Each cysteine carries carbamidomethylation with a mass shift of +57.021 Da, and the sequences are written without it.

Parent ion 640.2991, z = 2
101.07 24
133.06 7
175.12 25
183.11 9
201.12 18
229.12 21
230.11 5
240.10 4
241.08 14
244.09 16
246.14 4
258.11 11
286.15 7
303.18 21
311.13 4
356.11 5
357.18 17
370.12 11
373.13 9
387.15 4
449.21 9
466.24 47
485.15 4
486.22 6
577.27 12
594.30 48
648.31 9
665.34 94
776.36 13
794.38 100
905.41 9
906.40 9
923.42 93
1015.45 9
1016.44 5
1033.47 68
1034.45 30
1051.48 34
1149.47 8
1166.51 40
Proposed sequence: LDQEEAQYQR 99%
PTMs: none; Calculated mass: 1278.5840 Da; Error: -0.3 ppm; Matched intensity: 92%; Bond coverage: 9 of 9; Measured neutral mass: 1278.584 Da; Residues the ladder does not order: none
Fragment ions:
101.07  imm Q
175.12  y1+
201.12  a2+
229.12  b2+
230.11  int QE-CO
240.10  int QE-H2O
244.09  int DQ
258.11  int QE
286.15  y2-NH3+
303.18  y2+
357.18  b3+
373.13  int DQE
387.15  int QEE
449.21  y3-NH3+
466.24  y3+
486.22  b4+
577.27  y4-NH3+
594.30  y4+
648.31  y5-NH3+
665.34  y5+
776.36  y6-H2O+
794.38  y6+
905.41  y7-H2O+
906.40  y7-NH3+
923.42  y7+
1033.47  y8-H2O+
1034.45  y8-NH3+
1051.48  y8+
1149.47  y9-NH3+
1166.51  y9+

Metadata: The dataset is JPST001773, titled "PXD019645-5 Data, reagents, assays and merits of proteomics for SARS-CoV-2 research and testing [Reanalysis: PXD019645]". The peptides come from proteins digested with trypsin. MS used: Orbitrap Fusion Lumos.